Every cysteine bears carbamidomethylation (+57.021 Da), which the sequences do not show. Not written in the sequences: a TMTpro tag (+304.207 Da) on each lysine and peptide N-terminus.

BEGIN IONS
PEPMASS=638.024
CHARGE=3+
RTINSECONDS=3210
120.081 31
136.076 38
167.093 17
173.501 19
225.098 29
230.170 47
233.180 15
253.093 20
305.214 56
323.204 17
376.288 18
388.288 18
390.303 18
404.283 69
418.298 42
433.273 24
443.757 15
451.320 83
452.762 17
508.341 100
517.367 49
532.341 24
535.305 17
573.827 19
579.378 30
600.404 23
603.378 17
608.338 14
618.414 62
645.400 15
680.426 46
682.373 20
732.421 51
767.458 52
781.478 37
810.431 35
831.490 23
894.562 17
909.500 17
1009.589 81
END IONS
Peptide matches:
#1 ETFQVLNMHGK	firm, 99%
Modifications: only the fixed ones | Molecular formula: C73[13C]14H140N18[15N]4O23S | Matched intensity: 29% | Backbone bonds with an ion: 7 of 10 | Protein: Transcription elongation factor SPT5 (Supt5h, A0A8I5ZR84) | Protein positions: 555-565 | Species: Rattus norvegicus | Residues whose order the peaks leave open: E1-T2, L6-M8
Ions assigned: y1 451.320, y2 508.341, y3 645.400, y3++ 323.204, b2 535.305, b3 682.373, b4 810.431, b5 909.500, Imm-F 120.081, tag ion 305.214

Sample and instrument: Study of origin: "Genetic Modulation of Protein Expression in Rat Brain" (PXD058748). Organism of origin: Rattus norvegicus. Recorded for this sample: material: whole brain. Protein digestion was performed with trypsin. MS instrument: Orbitrap Fusion | fragmentation: HCD.